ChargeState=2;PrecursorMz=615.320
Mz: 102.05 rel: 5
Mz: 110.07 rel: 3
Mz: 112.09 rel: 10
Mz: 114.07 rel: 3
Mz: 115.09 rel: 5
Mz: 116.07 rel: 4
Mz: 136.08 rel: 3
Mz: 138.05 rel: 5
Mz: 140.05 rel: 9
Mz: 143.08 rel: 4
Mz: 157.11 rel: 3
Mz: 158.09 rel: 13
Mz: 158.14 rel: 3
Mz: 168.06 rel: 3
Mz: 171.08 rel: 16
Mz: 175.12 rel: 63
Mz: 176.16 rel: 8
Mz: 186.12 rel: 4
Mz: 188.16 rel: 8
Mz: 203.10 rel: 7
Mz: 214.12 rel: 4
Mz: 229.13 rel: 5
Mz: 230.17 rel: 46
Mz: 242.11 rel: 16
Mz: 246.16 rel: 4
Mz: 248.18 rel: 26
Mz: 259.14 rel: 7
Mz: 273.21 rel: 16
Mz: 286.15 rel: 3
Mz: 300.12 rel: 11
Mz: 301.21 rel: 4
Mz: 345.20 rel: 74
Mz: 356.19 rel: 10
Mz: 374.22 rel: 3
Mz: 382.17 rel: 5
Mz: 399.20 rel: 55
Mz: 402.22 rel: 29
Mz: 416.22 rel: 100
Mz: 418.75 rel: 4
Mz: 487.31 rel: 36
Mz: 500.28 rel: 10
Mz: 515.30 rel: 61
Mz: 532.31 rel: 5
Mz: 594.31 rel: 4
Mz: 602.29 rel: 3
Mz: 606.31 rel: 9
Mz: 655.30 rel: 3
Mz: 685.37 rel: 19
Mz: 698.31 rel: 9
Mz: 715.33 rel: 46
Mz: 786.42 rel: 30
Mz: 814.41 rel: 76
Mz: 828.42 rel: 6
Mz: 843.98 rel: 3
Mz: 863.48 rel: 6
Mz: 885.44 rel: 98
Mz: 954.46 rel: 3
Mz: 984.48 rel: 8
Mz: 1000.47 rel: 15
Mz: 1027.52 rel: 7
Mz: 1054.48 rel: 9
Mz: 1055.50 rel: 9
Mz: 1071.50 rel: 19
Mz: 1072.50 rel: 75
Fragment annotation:
175.12: y1 +R
246.16: y2 +A
416.22: y4 +P(ox)G
602.29: y6 +GE
715.33: y7 +P(ox)
828.42: y8 +L
885.44: y9 +G
345.20: b1 +(tmt)-D
402.22: b2 +G
515.30: b3 +L
685.37: b5 +P(ox)G
814.41: b6 +E
984.48: b8 +P(ox)G
157.11: y1-H2O
158.09: y1-NH3
229.13: y2-NH3
286.15: y3-NH3
399.20: y4-NH3
698.31: y7-NH3
374.22: a2
487.31: a3
786.42: a6
606.31: p-H2O 2+
143.08: P(ox)G-CO internal
171.08: P(ox)G internal
242.11: P(ox)GA internal
300.12: P(ox)GE internal
102.05: imm. E
112.09: imm. R-NH3
230.17: cleaved tag
Suggested sequence: (tmt)-DGLP(ox)GEP(ox)GAR [75%] or something else [25%]

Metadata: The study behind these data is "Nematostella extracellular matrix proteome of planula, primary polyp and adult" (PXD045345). The origin of the sample is Nematostella vectensis. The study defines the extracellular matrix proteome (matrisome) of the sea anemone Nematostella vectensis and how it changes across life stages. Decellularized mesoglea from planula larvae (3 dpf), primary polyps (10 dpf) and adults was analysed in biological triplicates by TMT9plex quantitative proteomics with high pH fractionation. Digestion enzyme: trypsin. Spectra from Q Exactive.